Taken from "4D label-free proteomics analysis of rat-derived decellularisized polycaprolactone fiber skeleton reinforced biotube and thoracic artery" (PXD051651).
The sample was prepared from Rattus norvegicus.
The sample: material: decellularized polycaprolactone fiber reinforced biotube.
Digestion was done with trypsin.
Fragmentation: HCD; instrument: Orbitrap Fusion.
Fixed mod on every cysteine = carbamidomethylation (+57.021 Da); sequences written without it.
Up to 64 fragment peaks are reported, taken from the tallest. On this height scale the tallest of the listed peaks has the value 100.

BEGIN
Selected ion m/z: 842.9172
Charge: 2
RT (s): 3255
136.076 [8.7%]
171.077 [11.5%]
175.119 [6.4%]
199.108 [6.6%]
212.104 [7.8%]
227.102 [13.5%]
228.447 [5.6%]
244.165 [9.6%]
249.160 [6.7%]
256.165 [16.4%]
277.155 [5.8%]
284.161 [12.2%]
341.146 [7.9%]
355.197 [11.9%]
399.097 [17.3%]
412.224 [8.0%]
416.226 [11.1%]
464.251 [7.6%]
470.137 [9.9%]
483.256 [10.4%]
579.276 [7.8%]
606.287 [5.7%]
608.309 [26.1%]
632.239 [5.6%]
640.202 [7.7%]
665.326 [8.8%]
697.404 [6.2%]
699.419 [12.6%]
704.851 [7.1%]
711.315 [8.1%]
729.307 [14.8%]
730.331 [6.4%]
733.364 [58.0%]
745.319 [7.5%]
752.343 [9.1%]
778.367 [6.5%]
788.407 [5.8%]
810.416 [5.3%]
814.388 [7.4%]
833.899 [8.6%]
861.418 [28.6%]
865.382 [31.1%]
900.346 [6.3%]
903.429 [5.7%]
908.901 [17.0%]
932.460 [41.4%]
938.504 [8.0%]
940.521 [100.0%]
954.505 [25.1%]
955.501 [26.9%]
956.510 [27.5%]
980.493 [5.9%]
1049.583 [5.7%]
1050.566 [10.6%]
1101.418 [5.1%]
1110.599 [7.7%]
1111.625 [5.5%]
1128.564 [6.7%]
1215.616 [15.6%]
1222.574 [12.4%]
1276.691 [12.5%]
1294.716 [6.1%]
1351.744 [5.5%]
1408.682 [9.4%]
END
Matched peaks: 175.119 y1 +R | 788.407 y6 | 903.429 y7 +D | 1222.574 y10 +GYV | 1408.682 y12 +SV | 704.851 y12^2+ | 277.155 b2 +YI | 665.326 b6-H2O | 249.160 a2 | 833.899 prec-H2O^2+ | 136.076 imm. Y
Peptide candidates: {"YISVGYVDHTEFVR": 0.90}
Elemental formula: C78H113N19O23; Explained intensity: 10%; Observed mass: 1683.820 Da